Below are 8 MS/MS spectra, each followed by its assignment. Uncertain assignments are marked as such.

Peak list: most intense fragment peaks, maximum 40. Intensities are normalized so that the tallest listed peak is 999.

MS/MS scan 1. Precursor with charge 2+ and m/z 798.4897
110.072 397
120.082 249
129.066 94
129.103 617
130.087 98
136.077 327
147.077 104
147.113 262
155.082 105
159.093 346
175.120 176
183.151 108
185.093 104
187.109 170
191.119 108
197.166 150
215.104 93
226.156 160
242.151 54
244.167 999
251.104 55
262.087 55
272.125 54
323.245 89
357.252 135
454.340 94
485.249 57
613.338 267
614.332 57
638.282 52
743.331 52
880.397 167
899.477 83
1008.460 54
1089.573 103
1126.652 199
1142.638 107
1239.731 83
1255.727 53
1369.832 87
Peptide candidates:
  KVLIQTK(+27.99)ATDILPK | 0.40
  none of these | 0.60
Peak labels:
110.072 397 unknown
120.082 249 unknown
129.066 94 unknown
129.103 617 y1-H2O
130.087 98 y1-NH3
136.077 327 unknown
147.077 104 unknown
147.113 262 y1
155.082 105 unknown
159.093 346 unknown
175.120 176 unknown
183.151 108 unknown
185.093 104 unknown
187.109 170 unknown
191.119 108 unknown
197.166 150 unknown
215.104 93 unknown
226.156 160 y2-H2O
242.151 54 unknown
244.167 999 y2
251.104 55 unknown
262.087 55 unknown
272.125 54 unknown
323.245 89 b3-H2O
357.252 135 y3
454.340 94 b4
485.249 57 unknown
613.338 267 unknown
614.332 57 unknown
638.282 52 unknown
743.331 52 unknown
880.397 167 unknown
899.477 83 unknown
1008.460 54 unknown
1089.573 103 unknown
1126.652 199 b10
1142.638 107 y10
1239.731 83 b11
1255.727 53 y11
1369.832 87 unknown

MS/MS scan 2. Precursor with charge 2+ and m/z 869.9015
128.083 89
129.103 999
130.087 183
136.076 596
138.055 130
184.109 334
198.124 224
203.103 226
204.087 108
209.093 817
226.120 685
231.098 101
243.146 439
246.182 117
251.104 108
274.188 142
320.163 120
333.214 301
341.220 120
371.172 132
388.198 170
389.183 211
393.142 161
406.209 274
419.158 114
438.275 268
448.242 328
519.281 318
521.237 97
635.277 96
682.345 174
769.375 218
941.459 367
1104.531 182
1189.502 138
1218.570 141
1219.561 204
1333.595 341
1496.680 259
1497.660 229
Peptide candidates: no reliable match

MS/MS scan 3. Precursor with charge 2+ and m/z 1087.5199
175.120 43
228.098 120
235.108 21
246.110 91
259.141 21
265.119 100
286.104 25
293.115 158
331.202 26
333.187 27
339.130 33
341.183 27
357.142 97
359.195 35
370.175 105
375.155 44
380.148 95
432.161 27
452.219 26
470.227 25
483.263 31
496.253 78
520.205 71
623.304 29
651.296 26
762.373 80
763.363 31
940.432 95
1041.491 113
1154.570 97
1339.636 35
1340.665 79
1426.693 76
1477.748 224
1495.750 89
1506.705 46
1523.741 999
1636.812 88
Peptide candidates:
  YESSALPSGQLTS(+27.99)LSEYASR | 0.45
  YESSALPSGQLTSLS(+27.99)EYASR | 0.45
  none of these | 0.10
Peak labels (first sequence):
175.120 43 y1
228.098 120 int SSA-H2O
235.108 21 int YA
246.110 91 int SSA
259.141 21 unknown
265.119 100 a2
286.104 25 unknown
293.115 158 b2
331.202 26 unknown
333.187 27 y3
339.130 33 unknown
341.183 27 unknown
357.142 97 unknown
359.195 35 int SSAL
370.175 105 int PSGQ
375.155 44 int ESSA
380.148 95 b3
432.161 27 unknown
452.219 26 unknown
470.227 25 unknown
483.263 31 unknown
496.253 78 y4
520.205 71 b5-H2O
623.304 29 a6
651.296 26 b6
762.373 80 y14²⁺
763.363 31 unknown
940.432 95 y8
1041.491 113 y9
1154.570 97 y10
1339.636 35 y12
1340.665 79 unknown
1426.693 76 y13
1477.748 224 unknown
1495.750 89 unknown
1506.705 46 y14-NH3
1523.741 999 y14
1636.812 88 y15

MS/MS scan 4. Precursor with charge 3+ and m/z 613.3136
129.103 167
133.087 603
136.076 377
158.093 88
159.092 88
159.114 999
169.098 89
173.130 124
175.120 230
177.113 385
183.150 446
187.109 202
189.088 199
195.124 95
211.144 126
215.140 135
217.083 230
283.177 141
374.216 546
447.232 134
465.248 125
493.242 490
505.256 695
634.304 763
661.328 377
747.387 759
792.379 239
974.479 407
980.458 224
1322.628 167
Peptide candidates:
  (+26.02)-LDTHPAMVTVLEMGAAR | 0.85
  none of these | 0.15
Peak labels:
129.103 167 unknown
133.087 603 unknown
136.076 377 unknown
158.093 88 y1-NH3
159.092 88 unknown
159.114 999 unknown
169.098 89 int PA
173.130 124 unknown
175.120 230 y1
177.113 385 unknown
183.150 446 unknown
187.109 202 unknown
189.088 199 int DT-CO
195.124 95 unknown
211.144 126 unknown
215.140 135 unknown
217.083 230 int DT
283.177 141 unknown
374.216 546 y4
447.232 134 unknown
465.248 125 y9-H2O²⁺
493.242 490 b4
505.256 695 y5
634.304 763 y6
661.328 377 b6
747.387 759 y7
792.379 239 b7
974.479 407 b9-H2O
980.458 224 unknown
1322.628 167 unknown

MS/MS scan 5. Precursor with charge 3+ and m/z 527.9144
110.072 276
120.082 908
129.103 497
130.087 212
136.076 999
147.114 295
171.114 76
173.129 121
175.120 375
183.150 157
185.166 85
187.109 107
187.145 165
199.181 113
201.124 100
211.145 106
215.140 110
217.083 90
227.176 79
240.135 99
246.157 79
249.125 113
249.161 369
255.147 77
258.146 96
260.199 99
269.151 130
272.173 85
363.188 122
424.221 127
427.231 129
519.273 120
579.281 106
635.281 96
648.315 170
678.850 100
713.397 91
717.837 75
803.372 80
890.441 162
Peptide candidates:
  FEDRSPAAECLSEK | 0.90
Peak labels:
110.072 276 unknown
120.082 908 F immonium
129.103 497 y1-H2O
130.087 212 y1-NH3
136.076 999 unknown
147.114 295 y1
171.114 76 unknown
173.129 121 unknown
175.120 375 unknown
183.150 157 unknown
185.166 85 unknown
187.109 107 unknown
187.145 165 unknown
199.181 113 unknown
201.124 100 unknown
211.145 106 unknown
215.140 110 unknown
217.083 90 unknown
227.176 79 unknown
240.135 99 int PAA
246.157 79 unknown
249.125 113 a2
249.161 369 unknown
255.147 77 unknown
258.146 96 y2-H2O
260.199 99 unknown
269.151 130 unknown
272.173 85 unknown
363.188 122 y3
424.221 127 unknown
427.231 129 unknown
519.273 120 unknown
579.281 106 y5
635.281 96 b5
648.315 170 unknown
678.850 100 unknown
713.397 91 unknown
717.837 75 y13²⁺
803.372 80 b7
890.441 162 unknown

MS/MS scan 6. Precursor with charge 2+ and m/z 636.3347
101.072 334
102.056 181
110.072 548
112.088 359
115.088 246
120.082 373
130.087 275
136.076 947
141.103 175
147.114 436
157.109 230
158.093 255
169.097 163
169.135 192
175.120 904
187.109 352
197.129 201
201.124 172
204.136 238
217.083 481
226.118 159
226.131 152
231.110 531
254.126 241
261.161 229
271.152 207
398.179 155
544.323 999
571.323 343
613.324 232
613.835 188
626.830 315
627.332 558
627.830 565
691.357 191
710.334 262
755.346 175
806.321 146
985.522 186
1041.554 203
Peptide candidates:
  RNPAW(+15.99)SLQAGR | 0.30
  RNP(+15.99)AWSLQAGR | 0.10
  none of these | 0.60
Peak labels (first sequence):
101.072 334 Q immonium
102.056 181 unknown
110.072 548 unknown
112.088 359 R-NH3 immonium
115.088 246 unknown
120.082 373 unknown
130.087 275 unknown
136.076 947 unknown
141.103 175 unknown
147.114 436 unknown
157.109 230 y1-H2O
158.093 255 y1-NH3
169.097 163 unknown
169.135 192 unknown
175.120 904 y1
187.109 352 unknown
197.129 201 unknown
201.124 172 unknown
204.136 238 unknown
217.083 481 unknown
226.118 159 unknown
226.131 152 unknown
231.110 531 unknown
254.126 241 b2-NH3
261.161 229 unknown
271.152 207 b2
398.179 155 unknown
544.323 999 y5
571.323 343 unknown
613.324 232 unknown
613.835 188 unknown
626.830 315 unknown
627.332 558 p-H2O²⁺
627.830 565 p-NH3²⁺
691.357 191 unknown
710.334 262 b6-H2O
755.346 175 unknown
806.321 146 unknown
985.522 186 unknown
1041.554 203 unknown

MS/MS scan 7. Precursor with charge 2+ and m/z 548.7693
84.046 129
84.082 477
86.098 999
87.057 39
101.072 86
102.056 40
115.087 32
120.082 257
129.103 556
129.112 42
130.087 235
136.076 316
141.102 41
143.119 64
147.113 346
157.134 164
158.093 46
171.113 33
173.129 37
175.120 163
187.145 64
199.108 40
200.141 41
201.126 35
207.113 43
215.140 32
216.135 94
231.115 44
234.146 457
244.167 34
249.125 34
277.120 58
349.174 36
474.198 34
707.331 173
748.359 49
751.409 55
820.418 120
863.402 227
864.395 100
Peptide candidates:
  (+27.99)-FTISRDDSK | 0.45
  (+27.99)-FTLSRDDSK | 0.45
  none of these | 0.10
Peak labels (first sequence):
84.046 129 unknown
84.082 477 K-NH3 immonium
86.098 999 L/I immonium
87.057 39 unknown
101.072 86 unknown
102.056 40 unknown
115.087 32 unknown
120.082 257 F immonium
129.103 556 y1-H2O
129.112 42 unknown
130.087 235 y1-NH3
136.076 316 unknown
141.102 41 unknown
143.119 64 unknown
147.113 346 y1
157.134 164 unknown
158.093 46 unknown
171.113 33 unknown
173.129 37 int IS-CO
175.120 163 unknown
187.145 64 int TI-CO
199.108 40 unknown
200.141 41 unknown
201.126 35 int IS
207.113 43 unknown
215.140 32 int TI
216.135 94 y2-H2O
231.115 44 unknown
234.146 457 y2
244.167 34 unknown
249.125 34 a2
277.120 58 b2
349.174 36 y3
474.198 34 int SRDD
707.331 173 y6
748.359 49 b6
751.409 55 unknown
820.418 120 y7
863.402 227 b7
864.395 100 unknown

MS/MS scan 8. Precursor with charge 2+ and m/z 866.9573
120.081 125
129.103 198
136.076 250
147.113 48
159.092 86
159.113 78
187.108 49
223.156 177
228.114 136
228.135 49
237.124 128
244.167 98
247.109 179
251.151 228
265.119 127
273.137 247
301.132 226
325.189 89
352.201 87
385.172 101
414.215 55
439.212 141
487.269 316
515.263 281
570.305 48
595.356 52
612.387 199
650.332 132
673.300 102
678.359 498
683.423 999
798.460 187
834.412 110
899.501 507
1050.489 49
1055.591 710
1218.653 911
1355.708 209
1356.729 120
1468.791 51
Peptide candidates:
  YTLHYK(+27.99)TDAPLNIR | 0.90
Peak labels:
120.081 125 unknown
129.103 198 unknown
136.076 250 Y immonium
147.113 48 unknown
159.092 86 unknown
159.113 78 unknown
187.108 49 unknown
223.156 177 int LH-CO
228.114 136 unknown
228.135 49 int LN
237.124 128 a2
244.167 98 unknown
247.109 179 b2-H2O
251.151 228 int LH
265.119 127 b2
273.137 247 int HY-CO
301.132 226 int HY
325.189 89 int PLN
352.201 87 int TLH
385.172 101 int TDAP
414.215 55 int LHY
439.212 141 unknown
487.269 316 a4
515.263 281 b4
570.305 48 int LHYK(+27.99)
595.356 52 y5-NH3
612.387 199 y5
650.332 132 unknown
673.300 102 unknown
678.359 498 y11²⁺
683.423 999 y6
798.460 187 y7
834.412 110 b6
899.501 507 y8
1050.489 49 b8
1055.591 710 y9
1218.653 911 y10
1355.708 209 y11
1356.729 120 unknown
1468.791 51 y12

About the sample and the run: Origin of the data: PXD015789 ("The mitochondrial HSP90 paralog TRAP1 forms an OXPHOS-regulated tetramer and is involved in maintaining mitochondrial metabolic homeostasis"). Biological source: Homo sapiens. Sample conditions: strain: HEK293T; material: mitochondrial lysate pull-down; treatment: bait: TRAP1 ΔStrap (hyperactive ATPase). Proteins were digested with trypsin. Mass spectrometer Q Exactive, fragmentation HCD.